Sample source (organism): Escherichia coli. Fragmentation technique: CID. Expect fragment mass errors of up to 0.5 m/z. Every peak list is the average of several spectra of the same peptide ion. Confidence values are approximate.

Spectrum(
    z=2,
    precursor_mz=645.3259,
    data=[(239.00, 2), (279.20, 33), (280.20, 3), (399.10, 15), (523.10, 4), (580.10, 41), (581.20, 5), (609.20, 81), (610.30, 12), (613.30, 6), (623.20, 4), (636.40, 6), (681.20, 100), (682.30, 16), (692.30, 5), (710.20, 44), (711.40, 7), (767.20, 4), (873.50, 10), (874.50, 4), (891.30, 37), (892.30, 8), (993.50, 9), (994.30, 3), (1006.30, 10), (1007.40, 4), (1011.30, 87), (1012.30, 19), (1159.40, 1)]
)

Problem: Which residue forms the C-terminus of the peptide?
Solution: That is tyrosine (Y).

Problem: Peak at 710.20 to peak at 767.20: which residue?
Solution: Taking the difference yields 57.00, in agreement with glycine (G), residue mass 57.02.

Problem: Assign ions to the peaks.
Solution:
mz,ion
279.20,y2
523.10,y4
580.10,y5
681.20,y6
891.30,y8
1006.30,y9
399.10,b4
609.20,b6
710.20,b7
767.20,b8
1011.30,b10
692.30,b7-H2O
993.50,b10-H2O
636.40,precursor-H2O^2
610.30,b6 isotope
682.30,y6 isotope
892.30,y8 isotope
1007.40,y9 isotope
1012.30,b10 isotope

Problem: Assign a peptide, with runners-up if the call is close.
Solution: VALDPLTGPM(ox)PY - 99%

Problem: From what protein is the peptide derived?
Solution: Succinate--CoA ligase [ADP-forming] subunit beta (sucC, P0A836), residues 147 to 158.

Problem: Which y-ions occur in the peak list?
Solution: y2, y4, y5, y6, y8 and y9.